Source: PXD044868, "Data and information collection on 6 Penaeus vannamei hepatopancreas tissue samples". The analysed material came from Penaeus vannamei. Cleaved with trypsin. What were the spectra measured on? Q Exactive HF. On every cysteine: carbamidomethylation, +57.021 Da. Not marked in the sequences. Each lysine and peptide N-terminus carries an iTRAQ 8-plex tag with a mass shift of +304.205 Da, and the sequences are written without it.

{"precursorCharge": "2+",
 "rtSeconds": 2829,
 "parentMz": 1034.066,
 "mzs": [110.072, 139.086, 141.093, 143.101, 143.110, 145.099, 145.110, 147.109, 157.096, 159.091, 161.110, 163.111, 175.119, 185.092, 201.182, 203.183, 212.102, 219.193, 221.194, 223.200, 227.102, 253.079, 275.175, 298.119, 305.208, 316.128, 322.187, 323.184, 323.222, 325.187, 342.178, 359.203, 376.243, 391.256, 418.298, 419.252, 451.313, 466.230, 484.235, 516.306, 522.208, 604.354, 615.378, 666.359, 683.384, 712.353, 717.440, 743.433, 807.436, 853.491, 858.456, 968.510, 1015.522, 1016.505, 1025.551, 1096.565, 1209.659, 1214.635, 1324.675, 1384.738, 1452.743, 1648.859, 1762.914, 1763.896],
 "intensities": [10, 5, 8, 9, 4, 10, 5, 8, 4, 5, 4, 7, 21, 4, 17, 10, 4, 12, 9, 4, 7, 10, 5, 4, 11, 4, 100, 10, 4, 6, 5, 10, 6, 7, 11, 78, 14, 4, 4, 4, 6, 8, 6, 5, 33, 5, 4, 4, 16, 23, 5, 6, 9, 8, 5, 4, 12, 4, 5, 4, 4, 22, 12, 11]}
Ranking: {"NPVQDLQDAVPNLPSR": 0.99}
Matched intensity: 40%; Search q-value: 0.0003; Organism: Penaeus vannamei; Neutral mass: 2066.117 Da
Explained peaks: y1 175.119 | y3 359.203 | y6 683.384 | y8 853.491 | y9 968.510 | y10 1096.565 | y11 1209.659 | y12 1324.675 | y13 1452.743 | y15 1648.859 | b1 419.252 | b2 516.306 | b3 615.378 | b4 743.433 | b5 858.456 | b8 1214.635 | b10 1384.738 | y3-NH3 342.178 | y6-NH3 666.359 | a1 391.256 | p-NH3^2 1025.551 | internal PVQ 325.187